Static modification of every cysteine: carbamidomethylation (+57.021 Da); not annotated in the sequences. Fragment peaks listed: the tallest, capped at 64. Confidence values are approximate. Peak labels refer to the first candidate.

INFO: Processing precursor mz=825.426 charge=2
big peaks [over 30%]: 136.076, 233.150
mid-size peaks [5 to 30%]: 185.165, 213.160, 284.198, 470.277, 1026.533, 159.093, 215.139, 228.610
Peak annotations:
233.150	y2 +TI
213.160	b2 +IV
284.198	b3 +A
470.277	b4 +W
1026.533	b9
215.139	y2-18
185.165	a2
136.076	Imm-Y
159.093	Imm-W
Likeliest peptide: IVAWLEGQEIDYTI
Conf.: good, 90%
Modified residues: none; Monoisotopic mass: 1648.8348 Da; Protein's organism: Caulobacter vibrioides; Neutral mass: 1648.837 Da; Order not shown by the fragments: I1-V2, L5-E9, I10-Y12, T13-I14

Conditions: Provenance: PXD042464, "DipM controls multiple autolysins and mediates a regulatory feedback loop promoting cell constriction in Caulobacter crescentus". Organism(s): Caulobacter vibrioides. Experimental condition: strain: NA1000 derivative; material: cells; extract: anti-FLAG co-immunoprecipitation after formaldehyde crosslinking. The protease used was trypsin. Mass spectrometer: Q Exactive Plus. Fragmentation method: HCD.